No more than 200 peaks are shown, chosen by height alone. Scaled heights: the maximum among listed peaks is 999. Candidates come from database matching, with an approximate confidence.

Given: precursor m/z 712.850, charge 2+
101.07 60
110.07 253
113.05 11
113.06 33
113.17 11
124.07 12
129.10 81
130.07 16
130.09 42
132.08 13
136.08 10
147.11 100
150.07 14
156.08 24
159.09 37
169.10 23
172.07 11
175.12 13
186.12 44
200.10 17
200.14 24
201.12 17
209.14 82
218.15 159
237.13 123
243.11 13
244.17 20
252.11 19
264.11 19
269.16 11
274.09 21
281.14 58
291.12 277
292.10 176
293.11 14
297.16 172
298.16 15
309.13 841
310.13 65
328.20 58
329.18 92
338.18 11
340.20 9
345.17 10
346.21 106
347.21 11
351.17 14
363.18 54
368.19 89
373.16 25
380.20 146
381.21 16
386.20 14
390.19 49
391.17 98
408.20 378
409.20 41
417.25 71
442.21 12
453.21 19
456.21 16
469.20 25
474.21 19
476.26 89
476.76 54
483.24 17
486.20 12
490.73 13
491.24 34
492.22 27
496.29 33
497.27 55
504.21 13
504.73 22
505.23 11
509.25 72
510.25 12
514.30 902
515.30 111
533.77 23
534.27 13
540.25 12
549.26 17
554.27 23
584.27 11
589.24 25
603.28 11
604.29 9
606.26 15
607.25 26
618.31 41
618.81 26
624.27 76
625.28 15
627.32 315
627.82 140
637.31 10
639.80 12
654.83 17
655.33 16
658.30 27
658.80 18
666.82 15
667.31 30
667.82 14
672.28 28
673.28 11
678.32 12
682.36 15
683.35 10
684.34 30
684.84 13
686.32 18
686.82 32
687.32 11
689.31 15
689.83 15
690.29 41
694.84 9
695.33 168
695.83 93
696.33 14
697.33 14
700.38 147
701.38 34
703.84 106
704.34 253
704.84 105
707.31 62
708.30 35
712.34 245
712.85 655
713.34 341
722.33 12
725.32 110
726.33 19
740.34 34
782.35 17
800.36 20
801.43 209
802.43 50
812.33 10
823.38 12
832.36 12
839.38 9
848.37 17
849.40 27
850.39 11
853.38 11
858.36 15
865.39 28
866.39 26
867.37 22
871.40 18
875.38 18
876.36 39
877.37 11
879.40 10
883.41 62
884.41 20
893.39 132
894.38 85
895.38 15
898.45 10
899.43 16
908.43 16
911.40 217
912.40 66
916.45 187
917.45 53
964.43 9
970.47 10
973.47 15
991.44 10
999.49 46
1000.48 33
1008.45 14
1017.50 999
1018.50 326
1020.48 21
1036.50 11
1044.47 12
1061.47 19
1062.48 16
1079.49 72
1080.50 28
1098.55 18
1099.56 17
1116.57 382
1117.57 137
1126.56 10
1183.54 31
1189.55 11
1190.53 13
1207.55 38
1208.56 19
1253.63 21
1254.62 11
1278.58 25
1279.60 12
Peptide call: GNHVTDTWPAQAK
Confidence: secure
Not ruled out: none
Bond coverage: 12 of 12; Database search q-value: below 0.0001; Organism: Cellulophaga lytica; Precursor neutral mass: 1423.685 Da
Peaks accounted for: 147.11 [y1], 218.15 [y2], 346.21 [y3], 417.25 [y4], 514.30 [y5], 700.38 [y6], 801.43 [y7], 916.45 [y8], 1017.50 [y9], 1116.57 [y10], 1253.63 [y11], 627.32 [y11 2+], 684.34 [y12 2+], 172.07 [b2], 309.13 [b3], 408.20 [b4], 509.25 [b5], 624.27 [b6], 725.32 [b7], 911.40 [b8], 456.21 [b8 2+], 1008.45 [b9], 504.73 [b9 2+], 1079.49 [b10], 540.25 [b10 2+], 1207.55 [b11], 1278.58 [b12], 639.80 [b12 2+], 129.10 [y1-H2O], 130.09 [y1-NH3], 200.14 [y2-H2O], 201.12 [y2-NH3], 328.20 [y3-H2O], 329.18 [y3-NH3], 497.27 [y5-NH3], 683.35 [y6-NH3], 898.45 [y8-H2O], 899.43 [y8-NH3], 999.49 [y9-H2O], 1098.55 [y10-H2O], 618.31 [y11-H2O 2+], 618.81 [y11-NH3 2+], 291.12 [b3-H2O], 292.10 [b3-NH3], 390.19 [b4-H2O], 391.17 [b4-NH3], 491.24 [b5-H2O], 492.22 [b5-NH3], 606.26 [b6-H2O], 607.25 [b6-NH3], 707.31 [b7-H2O], 708.30 [b7-NH3], 893.39 [b8-H2O], 894.38 [b8-NH3], 1189.55 [b11-H2O], 1190.53 [b11-NH3], 281.14 [a3], 380.20 [a4], 697.33 [a7], 883.41 [a8], 703.84 [parent-H2O 2+], 704.34 [parent-NH3 2+], 712.85 [parent 2+], 169.10 [int(PA)], 200.10 [int(AQ)], 209.14 [int(HV-CO)], 237.13 [int(HV)], 252.11 [int(NH)], 297.16 [int(PAQ)], 338.18 [int(HVT)], 368.19 [int(PAQA)], 453.21 [int(HVTD)], 483.24 [int(WPAQ)], 504.21 [int(TDTW)], 101.07 [immonium Q], 110.07 [immonium H], 159.09 [immonium W], 293.11 [b3-NH3 isotope], 298.16 [int(PAQ) isotope], 310.13 [b3 isotope], 347.21 [y3 isotope], 381.21 [a4 isotope], 409.20 [b4 isotope], 505.23 [b9 2+ isotope], 510.25 [b5 isotope], 515.30 [y5 isotope], 625.28 [b6 isotope], 627.82 [y11 2+ isotope], 684.84 [y12 2+ isotope], 701.38 [y6 isotope], 704.84 [parent-NH3 2+ isotope], 726.33 [b7 isotope], 802.43 [y7 isotope], 884.41 [a8 isotope], 895.38 [b8-NH3 isotope], 912.40 [b8 isotope], 917.45 [y8 isotope], 1018.50 [y9 isotope], 1080.50 [b10 isotope], 1117.57 [y10 isotope], 1208.56 [b11 isotope]

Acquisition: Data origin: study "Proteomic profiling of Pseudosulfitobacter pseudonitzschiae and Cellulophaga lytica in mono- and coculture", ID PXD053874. Species in the dataset: Cellulophaga lytica and Pseudosulfitobacter pseudonitzschiae. Cells harvested from RMAR agar plates, lysed in SDS/DTT buffer by sonication, digested using protein aggregation capture on microparticles; nano-LC (nLC1000) Orbitrap Exploris 480 data-dependent MS/MS, label-free quantification with MaxQuant. The sample: material: cells from agar colonies; medium: RMAR agar (1.2% agar). The proteins were cleaved with trypsin. The peptide ions were fragmented by HCD; the mass spectrometer was Orbitrap Exploris 480.